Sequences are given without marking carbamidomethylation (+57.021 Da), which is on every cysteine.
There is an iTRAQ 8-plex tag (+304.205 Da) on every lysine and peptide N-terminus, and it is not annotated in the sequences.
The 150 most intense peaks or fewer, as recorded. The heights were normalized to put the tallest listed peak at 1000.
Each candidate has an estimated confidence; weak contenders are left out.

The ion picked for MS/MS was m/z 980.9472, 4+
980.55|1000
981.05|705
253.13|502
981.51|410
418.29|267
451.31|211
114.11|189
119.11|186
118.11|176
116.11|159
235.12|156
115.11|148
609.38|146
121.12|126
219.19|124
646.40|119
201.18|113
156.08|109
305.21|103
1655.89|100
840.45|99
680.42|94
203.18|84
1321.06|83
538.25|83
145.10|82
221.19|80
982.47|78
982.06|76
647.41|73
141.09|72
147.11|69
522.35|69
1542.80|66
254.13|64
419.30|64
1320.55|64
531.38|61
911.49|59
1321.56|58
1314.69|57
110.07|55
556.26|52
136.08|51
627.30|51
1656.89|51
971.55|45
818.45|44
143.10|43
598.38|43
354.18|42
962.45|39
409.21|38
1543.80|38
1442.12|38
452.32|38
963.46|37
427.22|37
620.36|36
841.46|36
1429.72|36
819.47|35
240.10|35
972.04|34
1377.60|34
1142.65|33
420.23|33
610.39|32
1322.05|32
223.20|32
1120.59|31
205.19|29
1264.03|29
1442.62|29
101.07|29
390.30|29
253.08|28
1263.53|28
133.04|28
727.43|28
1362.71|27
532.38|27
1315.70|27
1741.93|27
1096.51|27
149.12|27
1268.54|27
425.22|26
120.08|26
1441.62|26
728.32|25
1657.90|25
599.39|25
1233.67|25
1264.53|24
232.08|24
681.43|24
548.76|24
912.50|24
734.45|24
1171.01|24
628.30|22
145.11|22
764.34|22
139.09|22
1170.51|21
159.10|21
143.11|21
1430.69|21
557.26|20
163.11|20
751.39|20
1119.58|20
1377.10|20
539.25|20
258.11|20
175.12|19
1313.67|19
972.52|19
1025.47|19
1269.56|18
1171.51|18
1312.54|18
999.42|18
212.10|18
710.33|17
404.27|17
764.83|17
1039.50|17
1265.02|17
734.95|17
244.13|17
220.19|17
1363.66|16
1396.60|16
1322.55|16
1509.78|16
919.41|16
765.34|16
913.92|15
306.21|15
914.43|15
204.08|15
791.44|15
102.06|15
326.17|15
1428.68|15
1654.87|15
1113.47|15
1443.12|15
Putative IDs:
* ISDMCNAGDQMVQEGHFDADNIEQACASAK - 0.99
Mass error: -2.5 ppm | Cleavages seen: 18 of 29 | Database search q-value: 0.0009 | Measured neutral mass: 3919.760 Da | Order taken from the database: S2-D3, C5-N6, G8-D9, M11-D18, A19-D20
Fragment assignments: 451.31 -> y1+, 522.35 -> y2+, 609.38 -> y3+, 680.42 -> y4+, 840.45 -> y5+, 911.49 -> y6+, 418.29 -> b1+, 620.36 -> b3+, 751.39 -> b4+, 1025.47 -> b6+, 1096.51 -> b7+, 1268.54 -> b9+, 1396.60 -> b10+, 1170.51 -> b18++, 1263.53 -> b20++, 1320.55 -> b21++, 1377.10 -> b22++, 1441.62 -> b23++, 913.92 -> y14-NH3++, 390.30 -> a1+, 101.07 -> immonium Q, 102.06 -> immonium E, 110.07 -> immonium H, 133.04 -> immonium C(cam), 114.11 -> reporter, 115.11 -> reporter, 116.11 -> reporter, 118.11 -> reporter, 119.11 -> reporter, 121.12 -> reporter, 419.30 -> b1+ M+1, 452.32 -> y1+ M+1, 610.39 -> y3+ M+1, 841.46 -> y5+ M+1, 914.43 -> y14-NH3++ M+1, 1171.01 -> b18++ M+1, 1171.51 -> b18++ M+2, 1264.03 -> b20++ M+1, 1264.53 -> b20++ M+2, 1321.06 -> b21++ M+1, 1321.56 -> b21++ M+2, 1322.05 -> b21++ M+3, 1377.60 -> b22++ M+1, 1442.12 -> b23++ M+1, 1442.62 -> b23++ M+2, 1443.12 -> b23++ M+3
Probably co-isolated: IIDGDATEIEFK [z=2] - 531.38 -> b2+, 598.38 -> y2+, 646.40 -> b3+, 727.43 -> y3+, 818.45 -> b5+, 1119.58 -> b8+

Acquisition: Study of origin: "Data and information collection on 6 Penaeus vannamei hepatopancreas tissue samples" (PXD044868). The sample analysed here came from Penaeus vannamei. Experimental condition: material: hepatopancreas; treatment: white spot syndrome virus infection; time: 12 h post infection. The digestion used trypsin. Instrument = Q Exactive HF.